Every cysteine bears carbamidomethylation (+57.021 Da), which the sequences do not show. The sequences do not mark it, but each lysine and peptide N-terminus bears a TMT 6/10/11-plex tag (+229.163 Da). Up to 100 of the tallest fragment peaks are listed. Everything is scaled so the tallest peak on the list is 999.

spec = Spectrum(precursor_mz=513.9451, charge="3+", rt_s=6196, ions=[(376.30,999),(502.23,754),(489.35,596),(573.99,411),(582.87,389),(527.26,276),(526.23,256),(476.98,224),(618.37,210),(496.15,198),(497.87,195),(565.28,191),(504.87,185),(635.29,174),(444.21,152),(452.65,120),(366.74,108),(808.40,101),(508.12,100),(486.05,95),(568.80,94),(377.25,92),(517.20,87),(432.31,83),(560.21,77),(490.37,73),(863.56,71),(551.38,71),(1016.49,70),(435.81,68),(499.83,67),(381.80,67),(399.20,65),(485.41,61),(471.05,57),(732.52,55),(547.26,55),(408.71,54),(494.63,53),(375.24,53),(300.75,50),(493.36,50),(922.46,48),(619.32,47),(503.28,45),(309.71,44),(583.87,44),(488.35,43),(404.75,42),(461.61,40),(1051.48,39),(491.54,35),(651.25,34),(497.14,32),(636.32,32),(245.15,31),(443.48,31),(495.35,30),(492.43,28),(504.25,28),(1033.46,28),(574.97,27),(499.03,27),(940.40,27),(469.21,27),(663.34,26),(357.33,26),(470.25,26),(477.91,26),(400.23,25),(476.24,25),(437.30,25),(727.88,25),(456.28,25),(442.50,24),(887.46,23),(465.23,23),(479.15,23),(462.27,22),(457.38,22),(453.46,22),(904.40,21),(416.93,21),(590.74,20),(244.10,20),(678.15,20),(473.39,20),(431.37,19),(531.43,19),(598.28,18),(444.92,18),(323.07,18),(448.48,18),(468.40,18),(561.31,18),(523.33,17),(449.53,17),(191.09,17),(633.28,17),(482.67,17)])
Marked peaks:
mz,ion
376.30,y(1) +K
432.31,b(2) +DS
582.87,b(8)(2+)
573.99,b(8)-18(2+)
489.35,y(2) or b(3)
517.20,b(7)-18(2+) or y(6)-18(2+)
526.23,b(7)(2+) or y(6)(2+)
508.12,precursor-18(3+)
377.25,y(1) isotope
Proposed peptide: DSGTM(ox)WQLK
Confidence in the match: 55%
Could also be: none of these [45%]

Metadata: The sample was taken from Homo sapiens. The sample: fraction: 17. Proteins were proteolysed with trypsin. Acquisition: CID on Orbitrap Fusion Lumos. Fragment m/z values are accurate only to about 0.5.